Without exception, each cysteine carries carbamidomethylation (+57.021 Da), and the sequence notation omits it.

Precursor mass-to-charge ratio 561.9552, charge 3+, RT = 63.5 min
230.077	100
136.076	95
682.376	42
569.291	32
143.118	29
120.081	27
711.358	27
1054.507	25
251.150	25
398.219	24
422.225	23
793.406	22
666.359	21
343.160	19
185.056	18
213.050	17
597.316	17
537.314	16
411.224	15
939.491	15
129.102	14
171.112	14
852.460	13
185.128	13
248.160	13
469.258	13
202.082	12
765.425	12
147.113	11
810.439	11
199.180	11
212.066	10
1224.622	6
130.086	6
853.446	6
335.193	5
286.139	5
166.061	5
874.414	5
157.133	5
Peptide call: IHFAQNYQLFSSTK (99%)
Mods: none; Backbone bonds with an ion: 12 of 13; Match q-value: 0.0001; Observed mass: 1682.844 Da; Residues the ladder does not order: I1-H2
Fragment ions: imm. F = 120.081; y1-H2O+ = 129.102; y1-NH3+ = 130.086; imm. Y = 136.076; y1+ = 147.113; y2+ = 248.160; b2+ = 251.150; y3+ = 335.193; b3+ = 398.219; y4+ = 422.225; b4+ = 469.258; y5+ = 569.291; b5+ = 597.316; y6+ = 682.376; b6+ = 711.358; y7-NH3+ = 793.406; y7+ = 810.439; b7+ = 874.414
Probable co-eluting peptide: DNLIAVDSSVESFRK, 3+, precursor 560.63. Ions: b2+ = 230.077; b3+ = 343.160; y4+ = 537.314; y5+ = 666.359; y6+ = 765.425; y7+ = 852.460; y8+ = 939.491; y11+ = 1224.622

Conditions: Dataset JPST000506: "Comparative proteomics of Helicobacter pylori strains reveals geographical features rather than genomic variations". Conditions of this sample: organism: Helicobacter pylori. The enzyme used for digestion was trypsin.